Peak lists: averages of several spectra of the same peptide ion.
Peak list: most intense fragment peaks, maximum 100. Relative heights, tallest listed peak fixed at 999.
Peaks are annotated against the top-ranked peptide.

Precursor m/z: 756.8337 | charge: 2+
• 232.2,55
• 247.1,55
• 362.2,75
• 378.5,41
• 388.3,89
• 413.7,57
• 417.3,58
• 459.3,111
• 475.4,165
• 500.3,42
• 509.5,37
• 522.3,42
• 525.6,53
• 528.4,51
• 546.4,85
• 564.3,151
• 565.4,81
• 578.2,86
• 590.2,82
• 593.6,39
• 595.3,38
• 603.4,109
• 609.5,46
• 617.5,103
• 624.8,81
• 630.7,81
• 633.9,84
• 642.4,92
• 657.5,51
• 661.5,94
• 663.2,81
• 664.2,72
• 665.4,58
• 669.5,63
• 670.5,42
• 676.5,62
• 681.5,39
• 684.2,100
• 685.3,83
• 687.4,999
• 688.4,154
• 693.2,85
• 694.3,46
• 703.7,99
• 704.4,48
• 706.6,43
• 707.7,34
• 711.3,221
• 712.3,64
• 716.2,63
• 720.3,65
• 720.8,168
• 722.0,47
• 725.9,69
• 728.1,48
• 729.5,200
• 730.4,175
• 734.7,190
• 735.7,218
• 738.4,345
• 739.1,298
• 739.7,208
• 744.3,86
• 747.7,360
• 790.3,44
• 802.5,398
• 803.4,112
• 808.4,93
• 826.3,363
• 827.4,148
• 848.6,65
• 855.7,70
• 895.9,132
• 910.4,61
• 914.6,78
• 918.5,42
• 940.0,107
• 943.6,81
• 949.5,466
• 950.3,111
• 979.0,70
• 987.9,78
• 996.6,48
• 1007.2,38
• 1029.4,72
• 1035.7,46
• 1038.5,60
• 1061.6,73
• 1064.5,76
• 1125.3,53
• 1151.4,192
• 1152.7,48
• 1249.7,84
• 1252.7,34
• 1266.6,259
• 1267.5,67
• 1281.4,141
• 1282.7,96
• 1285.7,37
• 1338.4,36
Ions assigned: 232.2 is y2 +GR; 388.3 is y4 +GV; 475.4 is y5 +S; 590.2 is y6 +D; 687.4 is y7 +P; 802.5 is y8 +D; 949.5 is y9 +F; 1064.5 is y10 +D; 1151.4 is y11 +S; 1266.6 is y12 +D; 633.9 is y12++; 247.1 is b2 +FV; 362.2 is b3 +D; 564.3 is b5 +SD; 711.3 is b6 +F; 826.3 is b7 +D; 1038.5 is b9 +PD; 1281.4 is b12 +SGV; 669.5 is y7-H2O; 546.4 is b5-H2O; 693.2 is b6-H2O; 808.4 is b7-H2O; 747.7 is parent-H2O++; 688.4 is y7 M+1; 694.3 is b6-H2O M+1; 712.3 is b6 M+1; 803.4 is y8 M+1; 827.4 is b7 M+1; 1267.5 is y12 M+1
Proposed peptide: FVDSDFDPDSGVGR (0.99)
PTMs: none
Chemical formula: C65H93N17O25
Calculated monoisotopic mass: 1511.6529 Da
Bonds covered: 10 of 13
Protein: Skb1 localization factor 1 (slf1, Q9UT50)
Protein positions: 206-219

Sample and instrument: Species sampled: Schizosaccharomyces pombe. Peptide fragmentation: CID. Fragments were measured at unit resolution, so match them within 0.5 m/z.